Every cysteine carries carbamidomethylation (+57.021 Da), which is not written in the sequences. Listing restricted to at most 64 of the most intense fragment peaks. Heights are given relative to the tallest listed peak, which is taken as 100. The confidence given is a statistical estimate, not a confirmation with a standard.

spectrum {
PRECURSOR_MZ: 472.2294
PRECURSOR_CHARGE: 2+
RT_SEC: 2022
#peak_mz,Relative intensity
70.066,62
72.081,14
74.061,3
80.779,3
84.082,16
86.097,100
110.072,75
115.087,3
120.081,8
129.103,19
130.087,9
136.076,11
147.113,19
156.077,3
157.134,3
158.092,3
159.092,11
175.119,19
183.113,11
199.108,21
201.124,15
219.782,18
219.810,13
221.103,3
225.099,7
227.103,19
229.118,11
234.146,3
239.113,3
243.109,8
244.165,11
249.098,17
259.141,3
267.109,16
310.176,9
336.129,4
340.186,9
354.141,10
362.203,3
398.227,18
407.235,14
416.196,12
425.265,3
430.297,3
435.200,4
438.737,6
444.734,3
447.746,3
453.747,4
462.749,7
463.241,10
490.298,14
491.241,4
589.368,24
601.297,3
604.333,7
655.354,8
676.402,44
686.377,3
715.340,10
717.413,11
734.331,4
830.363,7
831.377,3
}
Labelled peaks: 147.113 is y1+ | 310.176 is y2+ | 601.297 is y5+ | 715.340 is y6+ | 830.363 is y7+ | 229.118 is b2+ | 129.103 is y1-H2O+ | 130.087 is y1-NH3+ | 201.124 is a2+ | 243.109 is internal NGA | 84.082 is immonium K-NH3 | 86.097 is immonium L/I | 136.076 is immonium Y
Hits:
#1 LDNGAYYK, 99%
Mods: none | Formula: C43H62N10O14 | Calculated mass: 942.4447 Da | Precursor mass error: -0.5 ppm | Share of listed intensity explained: 29% | Bonds covered: 5 of 7 | Taxon: Drosophila melanogaster | Precursor neutral mass: 942.444 Da | Order not fixed by the main ion series: G4-Y6

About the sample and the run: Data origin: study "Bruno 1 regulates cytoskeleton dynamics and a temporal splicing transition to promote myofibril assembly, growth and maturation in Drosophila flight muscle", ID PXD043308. Organism(s): Drosophila melanogaster. Sample details: material: flight muscle. The sample was digested using trypsin. Fragment spectra were generated by HCD and measured on Q Exactive HF.